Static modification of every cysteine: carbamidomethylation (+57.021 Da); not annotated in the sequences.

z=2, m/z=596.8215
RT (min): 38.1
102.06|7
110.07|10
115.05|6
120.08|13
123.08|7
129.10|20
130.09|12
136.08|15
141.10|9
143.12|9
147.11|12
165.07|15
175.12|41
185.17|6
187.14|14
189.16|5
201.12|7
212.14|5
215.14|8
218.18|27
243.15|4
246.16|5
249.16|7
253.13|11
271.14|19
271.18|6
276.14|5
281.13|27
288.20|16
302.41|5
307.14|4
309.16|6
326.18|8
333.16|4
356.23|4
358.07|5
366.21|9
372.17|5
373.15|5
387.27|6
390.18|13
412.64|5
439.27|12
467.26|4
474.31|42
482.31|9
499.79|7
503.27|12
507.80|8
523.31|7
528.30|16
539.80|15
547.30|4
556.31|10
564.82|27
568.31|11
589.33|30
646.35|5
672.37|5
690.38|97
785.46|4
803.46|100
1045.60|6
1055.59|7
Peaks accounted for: 175.12 (y1); 187.14 (int. LT-CO); 215.14 (int. LT); 271.18 (y2-NH3); 288.20 (y2); 326.18 (b2-CH4SO); 356.23 (int. K(+114.04)L); 372.17 (b2-H2O); 373.15 (b2-NH3); 387.27 (y3); 390.18 (b2); 439.27 (b3-CH4SO); 474.31 (y4); 503.27 (b3); 523.31 (y8 2+); 564.82 (prec-CH4SO 2+); 589.33 (y5); 672.37 (y6-H2O); 690.38 (y6); 785.46 (y7-H2O); 803.46 (y7); 1045.60 (y8)
Ranking: {"M(+15.99)K(+114.04)LTDSVLR": 0.99}
Chemical formula: C49H89N15O17S
Theoretical neutral mass: 1191.6282 Da
Precursor error: +0.2 ppm
Protein match: WD repeat-containing protein 82 (WDR82, Q6UXN9)
Neutral mass: 1191.628 Da
Residues the ladder does not order: none

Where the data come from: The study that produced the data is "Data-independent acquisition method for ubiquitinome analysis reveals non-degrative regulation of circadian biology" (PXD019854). The sample material stems from Homo sapiens. The sample: strain: U2OS; material: cells; treatment: MG132 (proteasome inhibitor); dose: 10 µM; time: 4 h; medium: DMEM with 10% fetal bovine serum; extract: diGly (K-ε-GG) antibody enrichment; fraction: pool P1. Proteins were cut into peptides with trypsin. The spectra come from Q Exactive, and fragmentation was by HCD.